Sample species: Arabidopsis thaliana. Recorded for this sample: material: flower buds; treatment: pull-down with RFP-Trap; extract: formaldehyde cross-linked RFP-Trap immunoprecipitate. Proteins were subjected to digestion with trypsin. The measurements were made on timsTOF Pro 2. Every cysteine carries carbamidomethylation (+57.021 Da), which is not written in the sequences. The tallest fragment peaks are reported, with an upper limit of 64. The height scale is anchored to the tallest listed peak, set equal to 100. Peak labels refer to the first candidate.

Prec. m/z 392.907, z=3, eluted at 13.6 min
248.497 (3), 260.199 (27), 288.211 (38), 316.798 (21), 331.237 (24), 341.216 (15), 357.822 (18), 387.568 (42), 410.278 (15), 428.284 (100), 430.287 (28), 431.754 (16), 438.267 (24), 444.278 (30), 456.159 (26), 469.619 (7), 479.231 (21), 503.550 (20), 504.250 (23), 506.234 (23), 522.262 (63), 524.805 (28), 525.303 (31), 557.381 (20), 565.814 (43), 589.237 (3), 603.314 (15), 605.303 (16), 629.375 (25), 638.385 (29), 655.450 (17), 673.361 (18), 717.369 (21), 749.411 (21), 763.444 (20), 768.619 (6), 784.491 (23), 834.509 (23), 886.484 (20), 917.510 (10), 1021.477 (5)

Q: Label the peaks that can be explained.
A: 260.199 y2+ +LK, 331.237 y3+ +A, 428.284 y4+ +P, 655.450 y6+ +VK, 784.491 y7+ +E, 524.805 y9++ +YT, 522.262 b4+, 749.411 b6+ +VK, 917.510 b8+ +PA, 410.278 y4-H2O+, 504.250 b4-H2O+, 603.314 b5-H2O+, 525.303 y9++ isotope

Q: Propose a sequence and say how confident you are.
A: KYTEVKPALK (confidence 99%)

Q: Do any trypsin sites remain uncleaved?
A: 1 altogether: after K1.

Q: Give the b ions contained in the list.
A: b4, b6 and b8.